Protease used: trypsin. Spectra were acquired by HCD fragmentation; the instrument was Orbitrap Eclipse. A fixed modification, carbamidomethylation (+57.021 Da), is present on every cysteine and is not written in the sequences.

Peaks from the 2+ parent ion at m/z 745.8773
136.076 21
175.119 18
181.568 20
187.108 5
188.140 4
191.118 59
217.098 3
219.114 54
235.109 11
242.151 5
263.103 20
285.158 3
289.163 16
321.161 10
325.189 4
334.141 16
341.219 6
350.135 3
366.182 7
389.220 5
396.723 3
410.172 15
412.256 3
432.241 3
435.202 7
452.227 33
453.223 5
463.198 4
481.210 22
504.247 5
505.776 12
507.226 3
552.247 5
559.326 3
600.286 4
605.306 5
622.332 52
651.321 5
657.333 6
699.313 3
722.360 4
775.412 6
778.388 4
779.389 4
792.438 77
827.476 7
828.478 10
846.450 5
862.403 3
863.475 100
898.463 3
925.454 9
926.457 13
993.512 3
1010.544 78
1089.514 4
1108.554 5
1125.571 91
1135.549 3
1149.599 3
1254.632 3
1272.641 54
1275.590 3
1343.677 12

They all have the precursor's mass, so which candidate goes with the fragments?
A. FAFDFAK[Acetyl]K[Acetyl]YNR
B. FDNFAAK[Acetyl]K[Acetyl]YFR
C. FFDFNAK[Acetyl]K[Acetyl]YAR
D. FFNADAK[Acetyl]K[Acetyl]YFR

A, namely FAFDFAK[Acetyl]K[Acetyl]YNR. Matched b and y ion counts: 17 for A, 3 for B, 3 for C and 2 for D.

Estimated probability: 90%
Ion assignments: {"imm. Y": 136.08, "y(1)": 175.12, "a(2)": 191.12, "b(2)": 219.11, "FD-CO internal": 235.11, "AK[Acetyl] internal": 242.15, "FD internal": 263.10, "y(2)": 289.16, "AFD internal": 334.14, "K[Acetyl]K[Acetyl] internal": 341.22, "b(3)": 366.18, "FAK[Acetyl] internal": 389.22, "y(5)(2+)": 396.72, "FDF internal": 410.17, "AK[Acetyl]K[Acetyl] internal": 412.26, "y(6)(2+)": 432.24, "y(3)-NH3": 435.20, "y(3)": 452.23, "b(4)-H2O": 463.20, "b(4)": 481.21, "DFAK[Acetyl] internal": 504.25, "y(7)(2+)": 505.78, "FAK[Acetyl]K[Acetyl] internal": 559.33, "y(4)-NH3": 605.31, "y(4)": 622.33, "b(6)": 699.31, "y(5)-NH3": 775.41, "y(5)": 792.44, "y(6)-NH3": 846.45, "y(6)": 863.48, "y(7)-NH3": 993.51, "y(7)": 1010.54, "y(8)-NH3": 1108.55, "y(8)": 1125.57, "y(9)-H2O": 1254.63, "y(9)": 1272.64, "y(10)": 1343.68}